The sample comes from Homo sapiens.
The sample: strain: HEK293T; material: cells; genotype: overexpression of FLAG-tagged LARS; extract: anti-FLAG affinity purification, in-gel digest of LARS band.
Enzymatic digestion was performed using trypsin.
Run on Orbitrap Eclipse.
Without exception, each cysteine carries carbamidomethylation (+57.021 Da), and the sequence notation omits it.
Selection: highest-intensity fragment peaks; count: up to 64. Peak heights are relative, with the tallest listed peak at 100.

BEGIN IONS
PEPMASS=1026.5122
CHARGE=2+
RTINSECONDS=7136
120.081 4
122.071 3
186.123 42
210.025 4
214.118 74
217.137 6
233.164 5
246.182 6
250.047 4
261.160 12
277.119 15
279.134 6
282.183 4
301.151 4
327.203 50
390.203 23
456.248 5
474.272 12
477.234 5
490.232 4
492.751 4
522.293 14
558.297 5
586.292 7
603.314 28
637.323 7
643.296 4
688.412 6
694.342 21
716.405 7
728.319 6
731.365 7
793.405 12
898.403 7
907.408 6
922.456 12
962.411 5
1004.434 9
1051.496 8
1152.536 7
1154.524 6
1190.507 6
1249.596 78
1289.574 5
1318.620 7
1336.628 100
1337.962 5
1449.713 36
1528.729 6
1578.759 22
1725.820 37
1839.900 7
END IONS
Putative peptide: NVIFEISPTEEVGDFEVK, 0.99
Modified residues: none; Formula: C93H142N20O32; Monoisotopic mass: 2051.0099 Da; Mass error: -0.0 ppm; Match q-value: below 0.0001; Protein match: Ras GTPase-activating-like protein IQGAP1 (IQGAP1, P46940); Taxon: Homo sapiens; Order not fixed by the main ion series: N1-V2, F15-E16, V17-K18
Ion assignments:
1336.63	y12
1249.60	y11
214.12	b2
327.20	b3
186.12	a2
1725.82	y15
1449.71	y13
603.31	b5
390.20	int(IFE)
1578.76	y14
694.34	y6
277.12	int(FE)
522.29	y4
922.46	y8
261.16	int(IF)
793.41	y7
474.27	b4
1051.50	y9
1318.62	y12-H2O
1152.54	y10
586.29	b5-NH3
637.32	y5
716.41	b6
246.18	y2
233.16	int(IF-CO)
477.23	int(FEIS)
120.08	immonium F